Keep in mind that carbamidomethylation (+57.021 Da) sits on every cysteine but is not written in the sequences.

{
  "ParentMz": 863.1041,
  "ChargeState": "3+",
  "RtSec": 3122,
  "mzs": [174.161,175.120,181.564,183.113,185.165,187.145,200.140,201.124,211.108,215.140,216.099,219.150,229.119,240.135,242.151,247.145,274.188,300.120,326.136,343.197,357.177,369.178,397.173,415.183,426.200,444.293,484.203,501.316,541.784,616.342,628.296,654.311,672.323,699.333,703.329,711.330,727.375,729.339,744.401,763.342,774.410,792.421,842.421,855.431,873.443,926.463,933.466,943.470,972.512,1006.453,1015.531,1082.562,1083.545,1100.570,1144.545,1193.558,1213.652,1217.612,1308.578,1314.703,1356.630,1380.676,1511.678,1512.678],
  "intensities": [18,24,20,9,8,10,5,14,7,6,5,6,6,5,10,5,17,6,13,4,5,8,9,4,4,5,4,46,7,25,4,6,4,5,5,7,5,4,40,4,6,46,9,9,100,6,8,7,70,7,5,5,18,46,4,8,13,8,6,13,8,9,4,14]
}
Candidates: {"EVDASK(+42.01)GLTNSETLQVEQDGK(+42.01)VR": "90%"}
Mods: acetylation on K6 and acetylation on K21 | Chemical formula: C107H179N31O43 | Calculated mass: 2586.2773 Da | Protein's organism: Saccharomyces cerevisiae | Measured neutral mass: 2586.290 Da | Order not fixed by the main ion series: E1-V2, D3-A4, S5-K6, N10-S11
Interpreted peaks:
y1: 175.120
y2: 274.188
y3: 444.293
y4: 501.316
y5: 616.342
y6: 744.401
y7: 873.443
y8: 972.512
y9: 1100.570
y10: 1213.652
y11: 1314.703
b2: 229.119
b4: 415.183
b6: 672.323
b7: 729.339
b8: 842.421
b9: 943.470
b11: 1144.545
y6-NH3: 727.375
y7-H2O: 855.431
y9-H2O: 1082.562
y9-NH3: 1083.545
y9-H2O^2: 541.784
b2-H2O: 211.108
b3-H2O: 326.136
b4-H2O: 397.173
b5-H2O: 484.203
b6-H2O: 654.311
b7-H2O: 711.330
b12-H2O^2: 628.296
b13-H2O: 1356.630
a2: 201.124
int LT-CO: 187.145
int LT: 215.140
int TN: 216.099
int LQ: 242.151
int TLQ: 343.197
int QVE: 357.177

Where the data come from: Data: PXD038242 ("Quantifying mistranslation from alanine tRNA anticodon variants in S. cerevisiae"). Sample from Saccharomyces cerevisiae. Recorded for this sample: material: cells; medium: medium lacking leucine and uracil. Peptides were produced with trypsin as the protease. MS/MS on Orbitrap Eclipse, fragmentation by HCD.